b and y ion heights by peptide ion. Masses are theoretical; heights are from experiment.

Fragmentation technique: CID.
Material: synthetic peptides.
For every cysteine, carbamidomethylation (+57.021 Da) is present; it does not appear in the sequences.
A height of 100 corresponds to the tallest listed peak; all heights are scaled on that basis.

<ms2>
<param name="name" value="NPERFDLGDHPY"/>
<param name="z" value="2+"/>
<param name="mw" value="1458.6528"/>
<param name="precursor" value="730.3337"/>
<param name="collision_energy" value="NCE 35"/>
<mzs>1181.533 279.134 1044.474 759.342 591.270 701.325 639.797 673.312 872.426 380.175 560.265 588.241 416.193 929.448 624.786 816.352 1119.522 963.421 497.247 644.315 531.220 341.146 482.214 351.166 465.227 212.103 1345.617 1248.564 1278.586</mzs>
<intensities>100 63 61 61 57 54 22 12 10 10 9 8 8 6 6 4 4 3 3 3 2 1 1 1 1 1 1 1 1</intensities>
<annotation>"b10+" "y2+" "b9+" "b6+" "b10++" "y6+" "b11++" "y11++" "b7+" "b6++" "y9++" "y5+" "y3+" "b8+" "y10++" "y7+" "y9+" "y8+" "b4+" "b5+" "y4+" "b3+" "y8++" "y6++" "b8++" "b2+" "y11+" "y10+" "b11+"</annotation>
</ms2>

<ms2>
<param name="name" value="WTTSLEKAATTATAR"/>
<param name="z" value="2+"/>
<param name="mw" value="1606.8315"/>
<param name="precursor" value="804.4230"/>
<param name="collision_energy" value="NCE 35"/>
<mzs>762.410 890.505 691.373 1019.548 660.859 620.336 711.383 917.473 1132.632 610.336 988.510 519.289 545.282 1219.664 718.341 1320.712 389.182 846.436 418.241 288.134 1089.557 589.298 347.204 510.278 1261.642 445.756 1433.727 631.325 476.214 1190.605 566.820 459.240 717.367 246.156 1362.690 346.190 1421.759</mzs>
<intensities>100 72 70 63 49 32 26 20 18 15 15 14 12 12 10 10 9 8 7 5 5 4 4 4 3 3 3 3 2 2 2 2 1 1 1 1 1</intensities>
<annotation>"y8+" "y9+" "y7+" "y10+" "y13++" "y6+" "y14++" "b8+" "y11+" "y12++" "b9+" "y5+" "b10++" "y12+" "b6+" "y13+" "b3+" "b7+" "y4+" "b2+" "b10+" "b5+" "y3+" "y10++" "b12+" "y9++" "b14+" "b12++" "b4+" "b11+" "y11++" "b8++" "b14++" "y2+" "b13+" "y7++" "y14+"</annotation>
</ms2>

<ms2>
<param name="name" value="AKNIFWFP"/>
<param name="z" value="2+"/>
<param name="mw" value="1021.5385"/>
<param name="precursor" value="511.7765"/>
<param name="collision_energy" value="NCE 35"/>
<mzs>907.482 760.414 263.139 427.266 596.287 574.335 454.245 449.218 823.414 200.139 476.258 709.371 314.182 214.137 951.509</mzs>
<intensities>100 98 70 35 26 23 19 17 4 3 3 2 1 1 1</intensities>
<annotation>"b7+" "b6+" "y2+" "b4+" "y4+" "b5+" "b7++" "y3+" "y6+" "b2+" "y7++" "y5+" "b3+" "b4++" "y7+"</annotation>
</ms2>

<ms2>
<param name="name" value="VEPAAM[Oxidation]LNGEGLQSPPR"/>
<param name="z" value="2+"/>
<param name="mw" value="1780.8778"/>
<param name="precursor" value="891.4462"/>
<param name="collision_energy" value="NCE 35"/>
<mzs>777.391 1413.668 369.224 754.421 1054.528 1326.636 456.257 940.485 883.463 584.309 584.315 1167.612 1028.472 728.365 1314.647 1198.577 842.408 1385.684 615.281 697.399 1553.774 693.346 468.245 1085.493 1607.773 1510.721 657.827 272.172 899.429 1456.721 397.208 326.171 442.235</mzs>
<intensities>100 12 10 9 7 7 7 6 5 5 5 5 4 4 3 3 3 2 2 2 2 1 1 1 1 1 1 1 1 1 1 1 1</intensities>
<annotation>"y15++" "b14+" "y3+" "y7+" "y10+" "b13+" "y4+" "y9+" "y8+" "y11++" "y5+" "y11+" "b10+" "b7+" "y12+" "b12+" "b8+" "y13+" "b6+" "y6+" "y15+" "y13++" "b5+" "b11+" "b16+" "b15+" "y12++" "y2+" "b9+" "y14+" "b4+" "b3+" "y8++"</annotation>
</ms2>

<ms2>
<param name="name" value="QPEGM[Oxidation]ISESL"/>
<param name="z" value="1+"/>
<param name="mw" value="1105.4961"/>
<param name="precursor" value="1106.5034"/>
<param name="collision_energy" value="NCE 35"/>
<mzs>888.377 975.409 672.302 881.392 752.349 759.334 978.445 548.293 695.328 559.218 435.209 348.177 355.161</mzs>
<intensities>100 83 60 47 45 29 26 21 17 15 3 3 2</intensities>
<annotation>"b8+" "b9+" "b6+" "y8+" "y7+" "b7+" "y9+" "y5+" "y6+" "b5+" "y4+" "y3+" "b3+"</annotation>
</ms2>

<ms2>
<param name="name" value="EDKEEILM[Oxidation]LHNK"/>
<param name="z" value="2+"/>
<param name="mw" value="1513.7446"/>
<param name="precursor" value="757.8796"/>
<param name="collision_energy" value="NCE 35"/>
<mzs>635.845 693.358 771.418 684.827 658.334 884.502 511.299 1142.587 1013.545 261.156 398.215 857.425 1254.604 744.341 1117.545 502.214 1004.461 631.257 571.797 1368.646 373.172 386.213 245.077 507.276 559.276 429.216 1270.682</mzs>
<intensities>100 64 58 53 48 43 34 34 33 24 23 19 17 16 12 12 11 10 7 5 4 4 2 1 1 1 1</intensities>
<annotation>"y10++" "y11++" "y6+" "b11++" "y5+" "y7+" "y4+" "y9+" "y8+" "y2+" "y3+" "b7+" "b10+" "b6+" "b9+" "b4+" "b8+" "b5+" "y9++" "b11+" "b3+" "y6++" "b2+" "y8++" "b9++" "b7++" "y10+"</annotation>
</ms2>

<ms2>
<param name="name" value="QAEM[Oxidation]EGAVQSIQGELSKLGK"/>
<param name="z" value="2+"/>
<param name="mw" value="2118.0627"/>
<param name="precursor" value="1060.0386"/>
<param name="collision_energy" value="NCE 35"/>
<mzs>1159.668 645.429 1287.727 1386.795 1288.584 831.493 959.552 1514.854 960.409 960.491 832.351 996.009 1160.525 757.930 1457.832 958.475 1072.636 532.345 774.472 986.986 822.452 729.420 733.282 445.313 317.218 1474.648 1643.896 644.367 1345.605 1047.441 476.181 693.901 1587.732 329.146 1790.932 605.224 1972.964 662.245 580.338 1915.943 536.822 1674.764</mzs>
<intensities>100 99 96 68 66 62 59 50 50 50 46 43 41 41 28 28 25 23 23 19 17 17 15 14 13 12 11 11 9 9 7 7 7 4 4 3 3 2 2 2 1 1</intensities>
<annotation>"y11+" "y6+" "y12+" "y13+" "b12+" "y8+" "y9+" "y15+" "b9+" "y18++" "b8+" "y19++" "b11+" "y15++" "y14+" "b18++" "y10+" "y5+" "y7+" "b19++" "y16++" "y14++" "b7+" "y4+" "y3+" "b14+" "y16+" "y12++" "b13+" "b10+" "b4+" "y13++" "b15+" "b3+" "y17+" "b5+" "b19+" "b6+" "y11++" "b18+" "y10++" "b16+"</annotation>
</ms2>

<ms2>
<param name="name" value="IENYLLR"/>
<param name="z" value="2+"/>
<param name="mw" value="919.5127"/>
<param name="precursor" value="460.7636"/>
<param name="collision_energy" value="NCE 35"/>
<mzs>678.393 243.134 807.436 564.350 401.287 288.203 357.177 520.240 633.324 175.119 746.408 339.700 404.222 282.679</mzs>
<intensities>100 35 13 13 12 8 6 5 4 4 3 1 1 1</intensities>
<annotation>"y5+" "b2+" "y6+" "y4+" "y3+" "y2+" "b3+" "b4+" "b5+" "y1+" "b6+" "y5++" "y6++" "y4++"</annotation>
</ms2>

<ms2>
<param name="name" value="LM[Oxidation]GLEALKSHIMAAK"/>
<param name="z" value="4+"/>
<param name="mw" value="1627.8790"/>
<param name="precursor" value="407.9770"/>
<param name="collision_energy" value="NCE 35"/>
<mzs>456.927 505.939 357.211 548.795 420.228 599.834 535.313 499.794 267.159 471.253 289.187 261.127 443.252 437.920 605.337 366.199 533.312 494.932 379.205 560.275 684.887 318.148 147.113 631.312 431.232 447.574 218.150 480.265 757.403 656.376 400.225 333.532 335.689 670.370 670.857 744.396 210.617 706.375 758.405 295.837 885.497 436.749 253.139 959.523 872.491 224.128 1096.582 1069.619 145.097 998.582</mzs>
<intensities>100 67 22 14 13 13 11 8 6 6 6 5 5 4 4 3 3 3 3 3 3 2 2 2 2 1 1 1 1 1 1 1 1 1 1 1 1 1 1 1 1 1 1 1 1 1 1 1 1 1</intensities>
<annotation>"y13+++" "y14+++" "y10+++" "b10++" "y4+" "y11++" "y10++" "y9++" "y5++" "b13+++" "y3+" "b2+" "y8++" "y12+++" "b11++" "b10+++" "y5+" "b14+++" "y7++" "b5+" "y13++" "b3+" "y1+" "b6+" "b4+" "b12+++" "y2+" "b9++" "y7+" "y12++" "y11+++" "y9+++" "y6++" "y6+" "b12++" "b7+" "y4++" "b13++" "y14++" "y8+++" "y8+" "b8++" "y7+++" "b9+" "b8+" "y6+++" "b10+" "y10+" "y3++" "y9+"</annotation>
</ms2>